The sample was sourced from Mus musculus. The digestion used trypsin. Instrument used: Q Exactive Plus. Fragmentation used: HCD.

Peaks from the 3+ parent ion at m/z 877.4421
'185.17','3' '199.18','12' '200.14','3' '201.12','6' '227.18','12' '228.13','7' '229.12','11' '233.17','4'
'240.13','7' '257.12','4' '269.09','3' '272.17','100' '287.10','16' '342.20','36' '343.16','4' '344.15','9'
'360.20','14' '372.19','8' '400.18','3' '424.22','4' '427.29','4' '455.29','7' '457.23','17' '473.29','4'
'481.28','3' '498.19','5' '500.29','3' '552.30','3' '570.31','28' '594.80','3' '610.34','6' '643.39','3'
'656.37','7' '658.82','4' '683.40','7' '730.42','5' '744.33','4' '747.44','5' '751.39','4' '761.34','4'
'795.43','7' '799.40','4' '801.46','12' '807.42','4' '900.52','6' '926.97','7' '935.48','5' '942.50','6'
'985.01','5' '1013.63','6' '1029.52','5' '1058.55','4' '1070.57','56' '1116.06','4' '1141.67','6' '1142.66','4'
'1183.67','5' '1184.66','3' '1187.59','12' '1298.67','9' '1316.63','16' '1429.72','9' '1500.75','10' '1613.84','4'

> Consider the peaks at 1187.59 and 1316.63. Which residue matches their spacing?
Observed difference: 129.04. Matching residue: glutamate (E). Residue mass: 129.04.

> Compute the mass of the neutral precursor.
The value is 2629.304 Da, the product of (m/z − 1.00728) and 3.

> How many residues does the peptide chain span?
24 residues.

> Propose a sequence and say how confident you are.
GDNLDFVQQLAIEGTSFGQHIANR, probability 99%

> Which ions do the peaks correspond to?
m/z 269.09: b3-H2O
m/z 287.10: b3
m/z 343.16: internal DNL
m/z 360.20: y3
m/z 372.19: a4
m/z 400.18: b4
m/z 473.29: y4
m/z 498.19: b5-NH3
m/z 610.34: y5
m/z 658.82: y12 2+
m/z 744.33: b7-NH3
m/z 761.34: b7
m/z 795.43: y7
m/z 807.42: y15 2+
m/z 926.97: y17-NH3 2+
m/z 935.48: y17 2+
m/z 942.50: y8
m/z 985.01: y18 2+
m/z 1029.52: y9
m/z 1058.55: y19 2+
m/z 1116.06: y20 2+
m/z 1187.59: y11
m/z 1316.63: y12
m/z 1429.72: y13
m/z 1500.75: b14
m/z 1613.84: y15
Looks chimeric with: ILDIDIPMSVGVIDPR, 2+, precursor 876.99. Ions: b2 227.18, y2 272.17, b3 342.20, b4 455.29, y4 500.29, b5 570.31, y6 656.37, b6 683.40, y10 1070.57